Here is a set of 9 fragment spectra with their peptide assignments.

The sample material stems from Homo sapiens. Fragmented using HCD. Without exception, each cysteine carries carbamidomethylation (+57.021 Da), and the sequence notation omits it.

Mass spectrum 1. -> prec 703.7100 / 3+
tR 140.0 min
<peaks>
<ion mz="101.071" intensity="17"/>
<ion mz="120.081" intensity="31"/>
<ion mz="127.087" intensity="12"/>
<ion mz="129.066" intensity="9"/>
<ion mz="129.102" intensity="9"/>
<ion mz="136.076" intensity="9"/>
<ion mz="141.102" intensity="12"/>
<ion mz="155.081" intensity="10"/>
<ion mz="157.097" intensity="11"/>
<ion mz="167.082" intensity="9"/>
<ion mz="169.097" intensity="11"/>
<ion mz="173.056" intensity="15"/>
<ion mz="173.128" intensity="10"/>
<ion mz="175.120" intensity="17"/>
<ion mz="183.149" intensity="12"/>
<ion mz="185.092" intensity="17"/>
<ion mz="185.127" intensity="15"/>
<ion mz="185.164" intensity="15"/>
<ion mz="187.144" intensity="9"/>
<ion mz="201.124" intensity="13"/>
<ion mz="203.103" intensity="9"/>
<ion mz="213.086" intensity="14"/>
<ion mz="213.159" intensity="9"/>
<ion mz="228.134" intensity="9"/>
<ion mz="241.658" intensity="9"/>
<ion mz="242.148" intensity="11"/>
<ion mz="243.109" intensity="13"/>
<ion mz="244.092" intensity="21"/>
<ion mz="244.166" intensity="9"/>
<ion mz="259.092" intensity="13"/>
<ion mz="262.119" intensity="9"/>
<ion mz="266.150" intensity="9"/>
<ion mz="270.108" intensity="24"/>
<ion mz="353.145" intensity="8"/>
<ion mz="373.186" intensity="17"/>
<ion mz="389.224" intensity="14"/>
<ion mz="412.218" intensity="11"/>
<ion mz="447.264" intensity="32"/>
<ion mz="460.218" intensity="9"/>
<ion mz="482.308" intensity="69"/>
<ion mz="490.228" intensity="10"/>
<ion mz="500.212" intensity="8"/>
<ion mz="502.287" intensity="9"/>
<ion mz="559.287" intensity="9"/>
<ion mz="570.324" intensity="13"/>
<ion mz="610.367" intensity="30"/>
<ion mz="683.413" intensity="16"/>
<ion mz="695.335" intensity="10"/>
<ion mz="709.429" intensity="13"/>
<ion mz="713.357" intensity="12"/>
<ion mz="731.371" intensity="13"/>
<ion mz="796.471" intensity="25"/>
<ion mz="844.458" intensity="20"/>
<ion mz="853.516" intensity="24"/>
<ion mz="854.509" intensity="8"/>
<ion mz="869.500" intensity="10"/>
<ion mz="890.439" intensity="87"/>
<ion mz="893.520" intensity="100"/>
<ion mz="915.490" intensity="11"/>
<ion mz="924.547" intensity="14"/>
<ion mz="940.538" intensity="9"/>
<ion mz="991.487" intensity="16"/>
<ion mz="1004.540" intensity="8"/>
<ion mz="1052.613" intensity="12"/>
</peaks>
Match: SPFQVTALAGDQPSVQPPLR as its M+1 isotope
ID confidence: good
Peak annotations: 101.07: imm Q, 120.08: imm F, 129.07: internal AG, 157.10: a2, 167.08: b2-18, 173.06: internal GD, 173.13: internal VT-28, 175.12: y1, 185.09: b2, 185.13: internal AL, 201.12: internal VT, 228.13: internal QV, 241.66: y4^2, 242.15: internal LAG, 244.09: internal DQ, 373.19: internal PFQ, 412.22: internal QPSV, 447.26: y8^2, 460.22: b4, 482.31: y4, 502.29: y9-18^2, 559.29: b5, 610.37: y5, 709.43: y6, 713.36: b7-18, 731.37: b7, 796.47: y7, 844.46: b8, 893.52: y8, 915.49: b9

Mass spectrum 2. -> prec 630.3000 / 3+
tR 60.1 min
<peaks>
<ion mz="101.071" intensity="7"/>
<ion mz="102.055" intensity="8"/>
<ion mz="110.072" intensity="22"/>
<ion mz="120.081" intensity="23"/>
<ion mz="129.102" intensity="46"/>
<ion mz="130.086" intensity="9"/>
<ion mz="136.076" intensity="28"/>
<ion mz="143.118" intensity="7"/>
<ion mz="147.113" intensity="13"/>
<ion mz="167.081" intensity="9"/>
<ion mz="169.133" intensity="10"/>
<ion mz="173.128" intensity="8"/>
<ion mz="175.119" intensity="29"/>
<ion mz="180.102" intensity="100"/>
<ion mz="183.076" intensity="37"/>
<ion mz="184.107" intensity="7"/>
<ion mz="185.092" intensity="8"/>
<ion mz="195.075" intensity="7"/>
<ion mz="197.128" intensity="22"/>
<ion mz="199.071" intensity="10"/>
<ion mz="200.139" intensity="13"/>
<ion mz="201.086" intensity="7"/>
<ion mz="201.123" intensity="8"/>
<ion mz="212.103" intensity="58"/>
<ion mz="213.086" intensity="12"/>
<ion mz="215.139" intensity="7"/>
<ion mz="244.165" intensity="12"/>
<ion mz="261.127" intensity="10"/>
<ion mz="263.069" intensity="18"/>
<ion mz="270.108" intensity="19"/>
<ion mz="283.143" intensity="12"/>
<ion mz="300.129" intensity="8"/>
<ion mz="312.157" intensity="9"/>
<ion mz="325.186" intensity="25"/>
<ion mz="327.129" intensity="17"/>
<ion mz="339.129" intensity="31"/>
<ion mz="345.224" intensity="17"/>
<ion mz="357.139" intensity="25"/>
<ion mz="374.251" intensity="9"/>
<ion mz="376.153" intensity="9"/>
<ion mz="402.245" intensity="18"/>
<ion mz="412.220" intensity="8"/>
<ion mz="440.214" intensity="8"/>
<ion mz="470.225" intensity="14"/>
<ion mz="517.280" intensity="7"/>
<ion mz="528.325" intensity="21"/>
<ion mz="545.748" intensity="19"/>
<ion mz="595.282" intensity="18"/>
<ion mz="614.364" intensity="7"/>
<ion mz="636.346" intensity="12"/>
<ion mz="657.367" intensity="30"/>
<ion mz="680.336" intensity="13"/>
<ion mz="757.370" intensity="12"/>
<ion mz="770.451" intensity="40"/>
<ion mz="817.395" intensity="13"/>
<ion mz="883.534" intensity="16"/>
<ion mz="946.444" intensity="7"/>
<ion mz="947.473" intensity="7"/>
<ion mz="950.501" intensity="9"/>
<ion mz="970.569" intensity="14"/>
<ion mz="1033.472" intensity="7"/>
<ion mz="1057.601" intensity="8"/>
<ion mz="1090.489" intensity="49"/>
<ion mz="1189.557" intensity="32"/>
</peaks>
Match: IM(+15.99)DPNIVGSEHYDVARG
ID confidence: firm
Peak annotations: 102.06: imm E, 110.07: imm H, 136.08: imm Y, 197.13: b2-64, 261.13: b2, 312.16: b3-64, 325.19: internal PNI, 327.13: internal DPN, 376.15: b3, 402.25: y4, 440.21: internal DPNI, 545.75: y10^2, 595.28: y11^2, 680.34: y6, 757.37: y14^2, 817.40: y7, 946.44: y8, 1033.47: y9, 1090.49: y10, 1189.56: y11

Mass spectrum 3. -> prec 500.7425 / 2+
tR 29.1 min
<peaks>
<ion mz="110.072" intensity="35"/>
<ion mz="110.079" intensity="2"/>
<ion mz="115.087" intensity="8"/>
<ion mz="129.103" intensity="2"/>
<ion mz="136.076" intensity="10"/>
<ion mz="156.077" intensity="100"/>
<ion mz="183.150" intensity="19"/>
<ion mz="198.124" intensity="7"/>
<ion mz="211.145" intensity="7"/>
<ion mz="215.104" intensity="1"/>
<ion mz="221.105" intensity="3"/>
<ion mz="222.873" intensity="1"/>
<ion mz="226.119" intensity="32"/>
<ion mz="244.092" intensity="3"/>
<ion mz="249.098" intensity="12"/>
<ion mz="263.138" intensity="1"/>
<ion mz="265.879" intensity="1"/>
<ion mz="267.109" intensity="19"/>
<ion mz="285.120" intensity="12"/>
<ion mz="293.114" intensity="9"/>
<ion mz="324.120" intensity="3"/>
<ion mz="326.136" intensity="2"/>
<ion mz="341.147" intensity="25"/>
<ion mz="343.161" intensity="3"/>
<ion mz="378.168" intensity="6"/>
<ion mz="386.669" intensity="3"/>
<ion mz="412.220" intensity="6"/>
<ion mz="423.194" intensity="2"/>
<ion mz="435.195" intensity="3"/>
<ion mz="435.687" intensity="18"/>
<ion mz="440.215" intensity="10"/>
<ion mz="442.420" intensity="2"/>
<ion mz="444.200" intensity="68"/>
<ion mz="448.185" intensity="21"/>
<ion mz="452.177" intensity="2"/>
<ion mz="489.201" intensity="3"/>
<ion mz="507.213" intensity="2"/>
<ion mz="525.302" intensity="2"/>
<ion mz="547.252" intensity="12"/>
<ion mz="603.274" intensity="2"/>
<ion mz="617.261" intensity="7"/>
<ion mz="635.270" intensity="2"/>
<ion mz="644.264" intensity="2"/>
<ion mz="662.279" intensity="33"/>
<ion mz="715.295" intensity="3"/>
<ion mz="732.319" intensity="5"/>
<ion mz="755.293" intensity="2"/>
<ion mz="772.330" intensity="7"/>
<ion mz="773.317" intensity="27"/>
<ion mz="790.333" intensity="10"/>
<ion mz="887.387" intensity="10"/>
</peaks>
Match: LPQDVYEH
ID confidence: firm
Peak annotations: 110.07: imm H, 136.08: imm Y, 156.08: y1, 183.15: a2, 198.12: internal PQ-28, 211.15: b2, 215.10: internal DV, 226.12: internal PQ, 244.09: internal QD, 263.14: internal VY, 267.11: y2-18, 285.12: y2, 293.11: internal YE, 341.15: internal PQD, 343.16: internal QDV, 378.17: internal DVY, 386.67: y6-18^2, 435.20: y7-18^2, 435.69: y7-17^2, 440.22: internal PQDV, 444.20: y7^2, 448.19: y3, 507.21: internal DVYE, 547.25: y4, 644.26: y5-18, 662.28: y5, 732.32: internal PQDVYE, 772.33: y6-18, 773.32: y6-17, 790.33: y6, 887.39: y7

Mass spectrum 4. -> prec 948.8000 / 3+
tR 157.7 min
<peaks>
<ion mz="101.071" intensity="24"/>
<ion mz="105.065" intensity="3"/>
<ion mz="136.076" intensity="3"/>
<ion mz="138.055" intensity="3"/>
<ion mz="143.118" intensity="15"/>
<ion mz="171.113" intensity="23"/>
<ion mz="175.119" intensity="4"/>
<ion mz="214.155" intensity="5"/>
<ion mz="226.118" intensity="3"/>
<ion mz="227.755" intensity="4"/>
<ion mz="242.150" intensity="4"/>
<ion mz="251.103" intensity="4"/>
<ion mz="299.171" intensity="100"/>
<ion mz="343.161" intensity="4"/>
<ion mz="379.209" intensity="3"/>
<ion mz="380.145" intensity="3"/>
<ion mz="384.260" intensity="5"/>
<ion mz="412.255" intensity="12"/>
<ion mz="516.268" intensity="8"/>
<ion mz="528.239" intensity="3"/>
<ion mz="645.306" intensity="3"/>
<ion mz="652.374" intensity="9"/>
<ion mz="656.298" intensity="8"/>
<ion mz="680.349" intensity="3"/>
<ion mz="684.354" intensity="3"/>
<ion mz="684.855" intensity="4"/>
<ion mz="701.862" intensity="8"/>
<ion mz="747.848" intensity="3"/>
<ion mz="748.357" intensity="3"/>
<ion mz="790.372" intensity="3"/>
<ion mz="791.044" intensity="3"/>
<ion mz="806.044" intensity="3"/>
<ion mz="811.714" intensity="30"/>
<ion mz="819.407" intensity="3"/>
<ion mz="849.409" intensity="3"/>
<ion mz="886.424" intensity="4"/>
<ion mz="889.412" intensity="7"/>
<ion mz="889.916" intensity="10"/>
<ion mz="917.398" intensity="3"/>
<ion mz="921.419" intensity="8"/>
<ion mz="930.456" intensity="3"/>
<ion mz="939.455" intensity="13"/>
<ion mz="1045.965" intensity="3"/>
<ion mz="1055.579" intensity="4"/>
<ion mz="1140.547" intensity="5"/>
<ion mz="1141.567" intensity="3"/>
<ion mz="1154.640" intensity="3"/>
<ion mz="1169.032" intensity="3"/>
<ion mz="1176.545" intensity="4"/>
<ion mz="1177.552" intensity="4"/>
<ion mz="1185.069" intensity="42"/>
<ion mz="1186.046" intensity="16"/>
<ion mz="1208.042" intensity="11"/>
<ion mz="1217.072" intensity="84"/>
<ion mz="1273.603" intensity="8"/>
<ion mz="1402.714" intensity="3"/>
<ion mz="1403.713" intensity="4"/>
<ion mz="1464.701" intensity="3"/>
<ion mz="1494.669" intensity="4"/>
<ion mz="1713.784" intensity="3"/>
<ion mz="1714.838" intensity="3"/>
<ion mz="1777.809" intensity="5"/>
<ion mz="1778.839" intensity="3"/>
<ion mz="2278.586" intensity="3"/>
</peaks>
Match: GIQLPGTSGQQPSVGQQM(+15.99)IFEEHGFR
ID confidence: good
Peak annotations: 101.07: imm Q, 143.12: a2, 171.11: b2, 175.12: y1, 214.16: internal IQ-28, 226.12: internal QP, 242.15: internal IQ, 299.17: b3, 343.16: internal PGTS, 379.21: y3, 384.26: a4, 412.26: b4, 516.27: y4, 528.24: internal PGTSGQ, 645.31: y5, 747.85: y12^2, 849.41: y23^3, 889.41: y15^2, 889.92: y15^2+i, 921.42: y7, 1185.07: y22-64^2, 1208.04: y22-18^2, 1217.07: y22^2, 1273.60: y23^2, 1494.67: y12, 1777.81: y15

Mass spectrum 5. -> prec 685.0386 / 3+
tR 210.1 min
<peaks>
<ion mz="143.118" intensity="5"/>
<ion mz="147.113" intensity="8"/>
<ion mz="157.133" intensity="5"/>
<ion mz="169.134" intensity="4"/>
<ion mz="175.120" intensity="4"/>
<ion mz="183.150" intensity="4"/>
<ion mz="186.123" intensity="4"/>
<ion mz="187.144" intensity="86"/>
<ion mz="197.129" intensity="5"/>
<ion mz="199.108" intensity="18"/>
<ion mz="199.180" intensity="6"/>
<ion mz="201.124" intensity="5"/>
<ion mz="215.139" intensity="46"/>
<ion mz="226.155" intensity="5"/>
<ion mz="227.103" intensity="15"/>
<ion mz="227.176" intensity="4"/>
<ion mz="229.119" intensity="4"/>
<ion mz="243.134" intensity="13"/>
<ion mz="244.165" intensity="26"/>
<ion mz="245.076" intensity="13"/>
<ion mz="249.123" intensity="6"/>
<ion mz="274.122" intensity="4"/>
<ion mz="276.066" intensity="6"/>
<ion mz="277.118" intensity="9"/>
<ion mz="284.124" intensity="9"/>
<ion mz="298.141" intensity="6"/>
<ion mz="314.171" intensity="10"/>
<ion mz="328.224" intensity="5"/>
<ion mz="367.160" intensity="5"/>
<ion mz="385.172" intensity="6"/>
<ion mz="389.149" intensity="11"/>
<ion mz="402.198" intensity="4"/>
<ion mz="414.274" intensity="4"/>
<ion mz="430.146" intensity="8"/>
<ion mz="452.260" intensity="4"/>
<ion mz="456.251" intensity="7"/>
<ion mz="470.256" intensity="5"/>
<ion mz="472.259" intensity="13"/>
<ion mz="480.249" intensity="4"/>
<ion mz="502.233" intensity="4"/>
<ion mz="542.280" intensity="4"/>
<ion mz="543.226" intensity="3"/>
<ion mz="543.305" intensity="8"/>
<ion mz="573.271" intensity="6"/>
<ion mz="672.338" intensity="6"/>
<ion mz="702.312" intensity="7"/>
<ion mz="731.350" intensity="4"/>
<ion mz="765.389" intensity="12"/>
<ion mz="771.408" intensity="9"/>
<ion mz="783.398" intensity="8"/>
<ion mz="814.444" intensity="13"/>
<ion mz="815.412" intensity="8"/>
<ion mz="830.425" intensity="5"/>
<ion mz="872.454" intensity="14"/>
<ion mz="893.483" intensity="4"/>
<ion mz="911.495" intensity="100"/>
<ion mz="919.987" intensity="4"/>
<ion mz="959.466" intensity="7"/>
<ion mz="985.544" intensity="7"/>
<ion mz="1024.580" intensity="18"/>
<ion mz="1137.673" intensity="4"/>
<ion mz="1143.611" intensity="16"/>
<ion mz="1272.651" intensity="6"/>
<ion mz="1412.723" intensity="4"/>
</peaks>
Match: TLLEALDCILPPTRPTDK
ID confidence: good
Peak annotations: 147.11: y1, 187.14: a2, 197.13: b2-18, 199.11: internal PT, 199.18: internal LL-28, 201.12: internal LD-28, 215.14: b2, 227.18: internal LL, 229.12: internal LD, 243.13: internal LE, 274.12: internal CI, 276.07: internal DC, 314.17: internal LEA, 328.22: b3, 389.15: internal LDC, 452.26: internal PPTR, 456.25: y8^2, 502.23: internal LDCI, 814.44: y7, 893.48: y8-18, 911.50: y8, 919.99: y16^2, 1024.58: y9, 1137.67: y10, 1412.72: y12

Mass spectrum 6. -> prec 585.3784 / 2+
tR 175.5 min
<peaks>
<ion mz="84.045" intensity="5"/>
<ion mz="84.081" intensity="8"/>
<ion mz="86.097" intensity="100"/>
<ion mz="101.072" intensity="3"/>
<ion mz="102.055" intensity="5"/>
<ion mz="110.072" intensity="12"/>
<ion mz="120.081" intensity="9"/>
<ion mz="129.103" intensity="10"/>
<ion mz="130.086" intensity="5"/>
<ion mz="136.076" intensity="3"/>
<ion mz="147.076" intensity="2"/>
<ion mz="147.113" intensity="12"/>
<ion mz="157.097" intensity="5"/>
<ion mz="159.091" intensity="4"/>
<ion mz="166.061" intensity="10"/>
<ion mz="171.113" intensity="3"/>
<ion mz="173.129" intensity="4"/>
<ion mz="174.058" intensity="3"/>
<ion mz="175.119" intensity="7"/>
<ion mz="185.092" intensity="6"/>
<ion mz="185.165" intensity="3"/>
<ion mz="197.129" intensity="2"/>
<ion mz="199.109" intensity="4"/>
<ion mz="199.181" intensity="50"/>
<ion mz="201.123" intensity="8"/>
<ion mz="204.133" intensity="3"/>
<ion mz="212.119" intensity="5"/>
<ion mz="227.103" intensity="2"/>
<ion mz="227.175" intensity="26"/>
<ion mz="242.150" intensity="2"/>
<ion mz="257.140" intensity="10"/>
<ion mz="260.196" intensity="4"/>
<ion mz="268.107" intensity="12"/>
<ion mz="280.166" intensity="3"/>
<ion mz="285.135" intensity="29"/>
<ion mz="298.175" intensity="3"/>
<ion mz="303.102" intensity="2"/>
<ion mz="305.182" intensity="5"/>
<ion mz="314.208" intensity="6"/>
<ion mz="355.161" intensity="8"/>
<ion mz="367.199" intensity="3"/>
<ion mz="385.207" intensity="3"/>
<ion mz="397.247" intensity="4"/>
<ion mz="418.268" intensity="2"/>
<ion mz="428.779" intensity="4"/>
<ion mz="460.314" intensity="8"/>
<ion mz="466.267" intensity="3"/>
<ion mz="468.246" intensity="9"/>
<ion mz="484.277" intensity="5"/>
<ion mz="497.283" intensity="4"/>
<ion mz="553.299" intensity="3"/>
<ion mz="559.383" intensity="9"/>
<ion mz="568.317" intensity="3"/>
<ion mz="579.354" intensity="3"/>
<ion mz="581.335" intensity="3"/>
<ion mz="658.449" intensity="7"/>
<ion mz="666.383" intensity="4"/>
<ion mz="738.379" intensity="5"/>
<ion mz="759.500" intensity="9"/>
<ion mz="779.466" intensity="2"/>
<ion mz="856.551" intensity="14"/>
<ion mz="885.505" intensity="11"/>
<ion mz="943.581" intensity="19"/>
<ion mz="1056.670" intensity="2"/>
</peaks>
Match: ILSPTVVSILK
ID confidence: firm
Peak annotations: 84.08: imm K-17, 86.10: imm L/I, 129.10: y1-18, 130.09: y1-17, 147.11: y1, 157.10: internal SP-28, 171.11: internal PT-28, 173.13: internal LS-28, 185.09: internal SP, 199.11: internal PT, 199.18: a2, 201.12: internal LS, 227.18: b2, 260.20: y2, 280.17: internal LSP-18, 298.18: internal LSP, 314.21: b3, 385.21: internal SPTV, 397.25: internal PTVV, 428.78: y8^2, 460.31: y4, 484.28: internal PTVVS, 559.38: y5, 658.45: y6, 759.50: y7, 779.47: b8-18, 856.55: y8, 943.58: y9, 1056.67: y10

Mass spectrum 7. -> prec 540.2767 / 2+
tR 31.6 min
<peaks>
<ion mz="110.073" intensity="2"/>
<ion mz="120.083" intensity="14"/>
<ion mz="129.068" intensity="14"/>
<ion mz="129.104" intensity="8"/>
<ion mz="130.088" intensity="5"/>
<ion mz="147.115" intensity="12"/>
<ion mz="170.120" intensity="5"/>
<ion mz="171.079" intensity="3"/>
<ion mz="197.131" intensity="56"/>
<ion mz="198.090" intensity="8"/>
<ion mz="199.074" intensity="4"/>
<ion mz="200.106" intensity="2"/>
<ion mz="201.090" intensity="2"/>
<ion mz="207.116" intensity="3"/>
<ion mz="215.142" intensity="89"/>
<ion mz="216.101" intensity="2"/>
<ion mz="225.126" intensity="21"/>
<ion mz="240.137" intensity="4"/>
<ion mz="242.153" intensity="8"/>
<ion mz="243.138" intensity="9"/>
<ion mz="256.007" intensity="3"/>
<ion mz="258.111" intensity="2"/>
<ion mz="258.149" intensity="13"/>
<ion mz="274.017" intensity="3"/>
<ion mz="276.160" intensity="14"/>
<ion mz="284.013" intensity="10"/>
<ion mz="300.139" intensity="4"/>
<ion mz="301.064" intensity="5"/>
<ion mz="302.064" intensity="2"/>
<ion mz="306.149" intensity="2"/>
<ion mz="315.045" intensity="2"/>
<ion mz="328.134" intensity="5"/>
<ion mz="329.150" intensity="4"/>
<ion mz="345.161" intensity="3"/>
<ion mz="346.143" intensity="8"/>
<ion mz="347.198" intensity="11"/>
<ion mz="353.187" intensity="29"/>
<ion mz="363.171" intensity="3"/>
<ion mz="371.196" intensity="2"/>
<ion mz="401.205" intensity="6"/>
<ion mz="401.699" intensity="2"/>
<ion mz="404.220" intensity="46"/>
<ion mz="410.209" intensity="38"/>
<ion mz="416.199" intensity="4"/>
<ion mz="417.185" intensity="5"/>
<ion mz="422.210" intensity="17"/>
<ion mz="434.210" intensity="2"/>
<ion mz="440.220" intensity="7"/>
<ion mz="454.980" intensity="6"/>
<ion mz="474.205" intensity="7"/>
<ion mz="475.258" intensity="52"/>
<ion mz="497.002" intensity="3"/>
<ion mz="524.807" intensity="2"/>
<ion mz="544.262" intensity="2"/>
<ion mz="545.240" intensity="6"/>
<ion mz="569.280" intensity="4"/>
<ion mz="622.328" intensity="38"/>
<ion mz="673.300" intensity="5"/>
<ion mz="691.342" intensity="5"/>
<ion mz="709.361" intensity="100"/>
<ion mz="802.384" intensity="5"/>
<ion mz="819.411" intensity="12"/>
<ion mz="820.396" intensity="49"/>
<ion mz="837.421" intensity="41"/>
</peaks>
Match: EIQSFAGAEK
ID confidence: firm
Peak annotations: 120.08: imm F, 129.07: internal AG, 129.10: y1-18, 130.09: y1-17, 147.12: y1, 198.09: internal QS-18, 200.11: internal AGA, 201.09: internal AE, 215.14: a2, 216.10: internal QS, 225.13: b2-18, 242.15: internal IQ, 243.14: b2, 258.11: internal GAE, 258.15: y2-18, 276.16: y2, 306.15: internal SFA, 329.15: internal AGAE, 345.16: internal QSF-18, 347.20: y3, 353.19: b3-18, 363.17: internal QSF, 371.20: b3, 404.22: y4, 410.21: y8-18^2, 434.21: internal QSFA, 440.22: b4-18, 475.26: y5, 622.33: y6, 709.36: y7, 819.41: y8-18, 820.40: y8-17, 837.42: y8

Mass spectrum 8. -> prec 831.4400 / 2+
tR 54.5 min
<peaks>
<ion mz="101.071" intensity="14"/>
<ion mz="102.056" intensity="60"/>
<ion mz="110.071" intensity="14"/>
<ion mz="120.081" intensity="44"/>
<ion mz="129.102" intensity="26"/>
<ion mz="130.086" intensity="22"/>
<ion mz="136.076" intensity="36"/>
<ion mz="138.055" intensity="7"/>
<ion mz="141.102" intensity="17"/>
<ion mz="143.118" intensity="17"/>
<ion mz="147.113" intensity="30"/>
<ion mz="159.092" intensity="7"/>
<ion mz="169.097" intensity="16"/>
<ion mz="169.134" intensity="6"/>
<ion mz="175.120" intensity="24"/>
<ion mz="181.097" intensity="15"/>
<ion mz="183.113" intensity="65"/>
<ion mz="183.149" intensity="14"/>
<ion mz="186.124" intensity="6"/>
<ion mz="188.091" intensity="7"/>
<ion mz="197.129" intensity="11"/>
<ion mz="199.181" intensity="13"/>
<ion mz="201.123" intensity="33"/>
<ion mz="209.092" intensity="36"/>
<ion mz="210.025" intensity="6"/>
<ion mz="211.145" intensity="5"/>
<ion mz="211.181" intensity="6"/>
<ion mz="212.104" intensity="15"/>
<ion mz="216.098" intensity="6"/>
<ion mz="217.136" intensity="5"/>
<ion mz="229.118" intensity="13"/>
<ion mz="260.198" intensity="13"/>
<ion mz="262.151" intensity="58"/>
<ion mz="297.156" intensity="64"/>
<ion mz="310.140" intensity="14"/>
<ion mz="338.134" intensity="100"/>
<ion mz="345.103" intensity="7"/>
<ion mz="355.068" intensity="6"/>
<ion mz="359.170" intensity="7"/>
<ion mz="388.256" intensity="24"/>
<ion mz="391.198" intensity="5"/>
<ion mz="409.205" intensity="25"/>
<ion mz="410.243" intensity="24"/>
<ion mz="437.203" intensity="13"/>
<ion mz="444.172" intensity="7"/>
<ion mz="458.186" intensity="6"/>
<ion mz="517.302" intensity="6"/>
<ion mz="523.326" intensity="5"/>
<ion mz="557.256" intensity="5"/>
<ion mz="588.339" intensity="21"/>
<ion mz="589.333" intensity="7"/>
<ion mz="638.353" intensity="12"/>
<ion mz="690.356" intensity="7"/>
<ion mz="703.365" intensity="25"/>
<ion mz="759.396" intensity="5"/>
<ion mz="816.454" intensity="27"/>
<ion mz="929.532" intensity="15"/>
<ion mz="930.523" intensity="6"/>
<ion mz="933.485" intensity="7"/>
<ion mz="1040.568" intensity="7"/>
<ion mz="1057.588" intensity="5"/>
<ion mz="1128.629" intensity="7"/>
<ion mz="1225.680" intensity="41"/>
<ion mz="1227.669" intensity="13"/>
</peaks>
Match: (-17.03)-QPEVPAQLLDAEGAIK
ID confidence: firm
Peak annotations: 101.07: imm Q, 102.06: imm E, 129.10: y1-18, 130.09: y1-17, 147.11: y1, 181.10: a2, 209.09: b2, 260.20: y2, 297.16: internal PAQ, 310.14: a3, 338.13: b3, 388.26: y4, 409.21: a4, 410.24: internal PAQL, 437.20: b4, 517.30: y5, 523.33: internal PAQLL, 588.34: y6, 638.35: internal PAQLLD, 703.37: y7, 816.45: y8, 929.53: y9, 1040.57: y10-17, 1057.59: y10, 1128.63: y11, 1225.68: y12

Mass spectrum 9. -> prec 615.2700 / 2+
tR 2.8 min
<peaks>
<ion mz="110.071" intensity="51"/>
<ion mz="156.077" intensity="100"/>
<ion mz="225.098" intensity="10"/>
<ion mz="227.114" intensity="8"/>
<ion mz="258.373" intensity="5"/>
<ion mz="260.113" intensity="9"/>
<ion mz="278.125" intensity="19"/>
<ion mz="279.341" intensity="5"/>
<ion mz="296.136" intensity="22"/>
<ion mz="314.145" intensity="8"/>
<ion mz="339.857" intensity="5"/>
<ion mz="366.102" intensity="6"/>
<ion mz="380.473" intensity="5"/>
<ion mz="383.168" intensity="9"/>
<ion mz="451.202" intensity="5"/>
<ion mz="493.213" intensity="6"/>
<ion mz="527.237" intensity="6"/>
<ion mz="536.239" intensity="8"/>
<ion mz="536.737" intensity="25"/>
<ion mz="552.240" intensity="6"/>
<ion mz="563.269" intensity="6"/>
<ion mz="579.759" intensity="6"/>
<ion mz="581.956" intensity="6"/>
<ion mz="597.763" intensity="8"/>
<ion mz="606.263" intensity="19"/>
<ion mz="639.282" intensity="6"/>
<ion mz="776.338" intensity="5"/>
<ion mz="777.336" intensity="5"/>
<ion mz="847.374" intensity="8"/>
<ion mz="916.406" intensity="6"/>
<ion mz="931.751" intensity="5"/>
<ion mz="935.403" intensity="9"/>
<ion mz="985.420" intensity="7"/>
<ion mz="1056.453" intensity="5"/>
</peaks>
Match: ASHSAHSTHSAH
ID confidence: firm
Peak annotations: 110.07: imm H, 156.08: y1, 225.10: internal SH, 227.11: y2, 278.13: b3-18, 296.14: b3, 314.15: y3, 383.17: b4, 451.20: y4, 493.21: b10-18^2, 527.24: y10-18^2, 536.24: y10^2, 579.76: y11^2, 606.26: precursor-18^2, 639.28: y6, 776.34: y7, 777.34: y7+i, 847.37: y8, 916.41: b9, 985.42: b10-18, 1056.45: b11-18